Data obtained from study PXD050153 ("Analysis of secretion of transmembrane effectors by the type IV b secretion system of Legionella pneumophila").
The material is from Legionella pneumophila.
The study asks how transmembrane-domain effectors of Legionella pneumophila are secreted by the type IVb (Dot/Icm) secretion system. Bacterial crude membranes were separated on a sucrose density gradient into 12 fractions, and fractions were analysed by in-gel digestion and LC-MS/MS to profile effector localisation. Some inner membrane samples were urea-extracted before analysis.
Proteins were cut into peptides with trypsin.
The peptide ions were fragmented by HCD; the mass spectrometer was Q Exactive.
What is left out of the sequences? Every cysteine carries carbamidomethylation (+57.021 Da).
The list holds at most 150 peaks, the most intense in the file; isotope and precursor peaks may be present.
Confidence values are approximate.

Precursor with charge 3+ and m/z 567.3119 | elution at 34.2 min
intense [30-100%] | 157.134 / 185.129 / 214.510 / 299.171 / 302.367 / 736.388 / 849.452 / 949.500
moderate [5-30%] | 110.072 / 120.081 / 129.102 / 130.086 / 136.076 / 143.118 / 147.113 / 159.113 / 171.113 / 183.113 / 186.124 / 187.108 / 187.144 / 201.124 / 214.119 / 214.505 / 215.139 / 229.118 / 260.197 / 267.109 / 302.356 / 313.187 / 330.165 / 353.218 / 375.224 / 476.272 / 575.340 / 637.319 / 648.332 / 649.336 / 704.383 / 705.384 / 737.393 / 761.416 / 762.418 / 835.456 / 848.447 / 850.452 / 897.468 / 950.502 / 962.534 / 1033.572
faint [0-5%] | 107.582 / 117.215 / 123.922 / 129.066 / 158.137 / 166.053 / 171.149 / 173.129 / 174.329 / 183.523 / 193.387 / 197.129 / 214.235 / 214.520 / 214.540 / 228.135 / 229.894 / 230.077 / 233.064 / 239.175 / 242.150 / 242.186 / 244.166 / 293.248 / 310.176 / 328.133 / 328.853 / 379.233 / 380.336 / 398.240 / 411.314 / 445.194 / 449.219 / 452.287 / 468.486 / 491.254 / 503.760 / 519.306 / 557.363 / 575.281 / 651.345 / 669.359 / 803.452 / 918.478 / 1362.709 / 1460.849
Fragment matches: 129.102 = y1-H2O; 130.086 = y1-NH3; 147.113 = y1; 230.077 = b2; 242.186 = y2-H2O; 260.197 = y2; 375.224 = y3; 476.272 = y4; 575.340 = y5; 651.345 = b6-H2O; 669.359 = b6; 704.383 = y6; 705.384 = y6 iso1; 803.452 = y7; 897.468 = b8; 918.478 = y8
Top hit: DNKPLTLDVEVTDIK [0.90]
PTMs: none
Elemental formula: C74H126N18O27
Theoretical neutral mass: 1698.9040 Da
Mass error: +5.8 ppm
Matched intensity: 14%
Bonds covered: 10 of 14
Residues whose order the peaks leave open: D1-N2, K3-T6